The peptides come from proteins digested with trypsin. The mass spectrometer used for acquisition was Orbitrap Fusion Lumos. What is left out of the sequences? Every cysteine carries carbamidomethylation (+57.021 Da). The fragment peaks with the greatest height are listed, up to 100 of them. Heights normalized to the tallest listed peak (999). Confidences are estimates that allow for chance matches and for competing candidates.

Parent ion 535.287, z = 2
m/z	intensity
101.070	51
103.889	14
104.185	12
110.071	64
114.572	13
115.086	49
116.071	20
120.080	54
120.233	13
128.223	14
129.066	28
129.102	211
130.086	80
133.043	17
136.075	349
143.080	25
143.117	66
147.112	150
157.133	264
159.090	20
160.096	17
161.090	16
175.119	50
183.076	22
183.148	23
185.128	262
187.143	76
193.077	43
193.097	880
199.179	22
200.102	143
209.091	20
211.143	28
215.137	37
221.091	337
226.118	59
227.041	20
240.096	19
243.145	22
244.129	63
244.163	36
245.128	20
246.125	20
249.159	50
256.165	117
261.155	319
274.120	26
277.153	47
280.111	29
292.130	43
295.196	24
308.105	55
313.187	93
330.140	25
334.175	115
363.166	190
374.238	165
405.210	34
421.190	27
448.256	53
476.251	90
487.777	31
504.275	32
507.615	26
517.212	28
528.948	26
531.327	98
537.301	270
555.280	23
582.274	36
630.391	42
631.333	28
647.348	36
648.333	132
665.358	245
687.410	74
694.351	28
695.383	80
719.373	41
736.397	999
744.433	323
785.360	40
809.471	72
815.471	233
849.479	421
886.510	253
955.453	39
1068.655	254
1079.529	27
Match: GYIAQYLNK
How sure: high, 99%
Formula: C50H76N12O14
Theoretical neutral mass: 1068.5604 Da
Matched intensity: 66%
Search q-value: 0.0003
Matched peaks: 101.07 -> immonium Q, 129.10 -> y1-H2O, 130.09 -> y1-NH3, 136.08 -> immonium Y, 147.11 -> y1, 157.13 -> internal-IA-CO, 185.13 -> internal-IA, 193.10 -> a2, 200.10 -> internal-AQ, 221.09 -> b2, 243.15 -> y2-H2O, 244.13 -> y2-NH3, 249.16 -> internal-YI-CO, 261.16 -> y2, 277.15 -> internal-YI, 292.13 -> internal-QY, 313.19 -> internal-IAQ, 334.18 -> b3, 363.17 -> internal-AQY, 374.24 -> y3, 405.21 -> b4, 476.25 -> internal-YIAQ, 537.30 -> y4, 648.33 -> y5-NH3, 665.36 -> y5, 719.37 -> y6-NH3, 736.40 -> y6, 849.48 -> y7